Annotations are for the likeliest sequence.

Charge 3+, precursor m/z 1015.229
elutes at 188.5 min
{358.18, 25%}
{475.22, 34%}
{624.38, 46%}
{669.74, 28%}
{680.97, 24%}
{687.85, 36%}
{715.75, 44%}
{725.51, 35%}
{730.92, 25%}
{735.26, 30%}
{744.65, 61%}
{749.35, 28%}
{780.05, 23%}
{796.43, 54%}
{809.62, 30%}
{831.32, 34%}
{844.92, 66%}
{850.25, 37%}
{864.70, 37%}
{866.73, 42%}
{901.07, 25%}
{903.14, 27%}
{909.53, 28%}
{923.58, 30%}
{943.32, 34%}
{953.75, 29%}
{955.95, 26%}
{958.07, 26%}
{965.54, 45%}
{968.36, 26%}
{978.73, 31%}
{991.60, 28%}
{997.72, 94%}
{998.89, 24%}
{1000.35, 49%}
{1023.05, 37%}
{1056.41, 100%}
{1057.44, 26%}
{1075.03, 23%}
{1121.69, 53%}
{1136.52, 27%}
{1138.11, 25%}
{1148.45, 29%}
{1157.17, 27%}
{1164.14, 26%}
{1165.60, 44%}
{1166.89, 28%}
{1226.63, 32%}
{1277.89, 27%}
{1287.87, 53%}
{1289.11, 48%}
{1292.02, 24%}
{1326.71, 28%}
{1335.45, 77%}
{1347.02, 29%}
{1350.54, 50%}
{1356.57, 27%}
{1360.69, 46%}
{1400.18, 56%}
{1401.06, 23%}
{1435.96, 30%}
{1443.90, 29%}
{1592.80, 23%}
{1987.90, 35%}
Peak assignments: y6++ (358.18); y10+ (1056.41); y12+ +GL (1226.63); y19++ (955.95); b10+ (1360.69); b10++ (680.97); b13++ +SGL (809.62); b14++ +A (844.92); b15++ +E (909.53); b17+ +GL (1987.90); b18++ +G (1023.05); b21++ +GNI (1165.60); b25++ (1400.18); y13-NH3++ or y13-H2O++ (669.74); y26++ or b24++ (1350.54); y10+ 13C (1057.44)
Candidate: [+229.1629]-DFMIVALDLLSGLAEGLGGNIEQLVAR
Conf.: uncertain, 60%
Close rivals: something else (uncertain, 40%)
Neutral mass: 3042.665 Da

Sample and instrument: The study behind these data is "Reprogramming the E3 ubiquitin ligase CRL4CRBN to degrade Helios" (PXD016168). The sample derives from Homo sapiens. Experimental condition: run type: fraction series; strain: Jurkat; material: cells; health: T-cell acute lymphoblastic leukemia cell line; time: 4 hours; tmt channels: vehicle (DMSO) x3, ALV1 1 µM, ALV2 1 µM; fraction: 6. Proteins were proteolysed with trypsin. These are CID spectra acquired on Orbitrap Fusion Lumos. The fragment scans are low resolution (about ±0.5 m/z).